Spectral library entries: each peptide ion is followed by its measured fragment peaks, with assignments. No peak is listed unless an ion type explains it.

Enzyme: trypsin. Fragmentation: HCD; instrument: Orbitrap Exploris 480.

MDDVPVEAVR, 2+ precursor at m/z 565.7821
670.392; I=1.00 [y6]
362.104; I=0.56 [b3]
104.053; I=0.33 [M immonium]
247.076; I=0.13 [b2]
884.490; I=0.11 [y8]
433.178; I=0.10 [a4]
999.517; I=0.09 [y9]
335.700; I=0.07 [y6^2]
769.461; I=0.06 [y7]
219.081; I=0.04 [a2]
474.270; I=0.04 [y4]
345.226; I=0.04 [y3]
573.340; I=0.03 [y5]
175.120; I=0.03 [y1]
653.368; I=0.02 [y6-NH3]
169.135; I=0.02 [int(VP-CO)]
461.175; I=0.02 [b4]
197.130; I=0.02 [int(VP)]
397.212; I=0.02 [int(PVEA)]
326.173; I=0.01 [int(PVE)]
330.132; I=0.01 [int(DDV)]
231.063; I=0.01 [int(DD)]
496.281; I=0.01 [int(PVEAV)]
Estimated probability: 99%

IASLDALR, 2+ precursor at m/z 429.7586
674.387; I=1.00 [y6]
745.424; I=0.64 [y7]
157.134; I=0.38 [a2]
185.129; I=0.25 [b2]
474.269; I=0.23 [y4]
359.242; I=0.15 [y3]
587.355; I=0.13 [y5]
727.414; I=0.09 [y7-H2O]
175.120; I=0.06 [y1]
173.129; I=0.06 [int(SL-CO)]
244.167; I=0.04 [a3]
272.163; I=0.03 [b3]
254.151; I=0.03 [b3-H2O]
387.190; I=0.03 [int(ASLD)]
271.179; I=0.02 [y2-NH3]
364.210; I=0.02 [y7-H2O^2]
656.376; I=0.02 [y6-H2O]
159.078; I=0.02 [int(AS)]
201.125; I=0.02 [int(SL)]
657.366; I=0.02 [y6-NH3]
288.205; I=0.01 [y2]
420.753; I=0.01 [precursor-H2O^2]
158.094; I=0.01 [y1-NH3]
342.216; I=0.01 [y3-NH3]
316.152; I=0.01 [int(SLD)]
Estimated probability: 99%